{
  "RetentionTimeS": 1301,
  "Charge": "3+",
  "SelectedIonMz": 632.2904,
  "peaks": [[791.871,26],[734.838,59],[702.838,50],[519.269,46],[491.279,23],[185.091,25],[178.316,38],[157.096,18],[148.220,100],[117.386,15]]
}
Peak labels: 734.838: y_13^2 | 791.871: y_14^2 +N | 185.091: b_2 +SP | 702.838: y_13-64^2 | 157.096: a_2
Assignment: SPQNPFNQAHM[Oxidation]AHNASK (low)
Measured neutral mass: 1893.849 Da

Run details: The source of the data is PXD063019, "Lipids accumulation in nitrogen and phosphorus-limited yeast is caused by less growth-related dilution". Species listed for the study: Yarrowia lipolytica and Rhodotorula toruloides. Sample conditions: strain: IFO0880; material: cells; method: label-free data-dependent acquisition, Orbitrap Fusion Lumos. The digestion used trypsin. Fragmentation was carried out by HCD.